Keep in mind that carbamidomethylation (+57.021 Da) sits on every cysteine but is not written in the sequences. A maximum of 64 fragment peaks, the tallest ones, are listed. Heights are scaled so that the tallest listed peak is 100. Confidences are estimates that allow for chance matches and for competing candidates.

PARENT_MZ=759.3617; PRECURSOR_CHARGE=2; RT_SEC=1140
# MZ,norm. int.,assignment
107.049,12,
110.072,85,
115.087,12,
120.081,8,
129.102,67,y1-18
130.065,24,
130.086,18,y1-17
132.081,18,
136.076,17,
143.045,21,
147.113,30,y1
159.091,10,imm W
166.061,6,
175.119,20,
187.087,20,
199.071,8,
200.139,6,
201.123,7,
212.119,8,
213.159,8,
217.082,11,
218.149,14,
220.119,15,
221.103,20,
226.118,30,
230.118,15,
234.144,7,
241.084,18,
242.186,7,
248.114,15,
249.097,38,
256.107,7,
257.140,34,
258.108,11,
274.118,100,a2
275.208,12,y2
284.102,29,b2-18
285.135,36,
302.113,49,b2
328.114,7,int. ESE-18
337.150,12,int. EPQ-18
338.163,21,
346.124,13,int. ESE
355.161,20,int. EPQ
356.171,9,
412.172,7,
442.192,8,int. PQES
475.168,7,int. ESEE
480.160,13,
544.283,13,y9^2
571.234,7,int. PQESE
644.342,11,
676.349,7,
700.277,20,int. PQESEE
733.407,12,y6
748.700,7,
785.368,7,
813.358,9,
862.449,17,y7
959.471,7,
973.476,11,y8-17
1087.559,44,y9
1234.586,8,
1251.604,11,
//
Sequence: DWEPQESEELKK
Confidence: 0.99
Theoretical neutral mass: 1516.7046 Da | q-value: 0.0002 | Source protein: Mitochondrial import inner membrane translocase subunit TIM50 (TIM50, Q02776) | Taxon: Saccharomyces cerevisiae | Observed mass: 1516.709 Da | Residues whose order the peaks leave open: D1-W2, P4-Q5, S7-L10

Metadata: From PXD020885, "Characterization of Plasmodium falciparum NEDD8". This sample is of Saccharomyces cerevisiae origin. Cleavage enzyme: trypsin. Instrument: Q Exactive HF; fragmentation: HCD.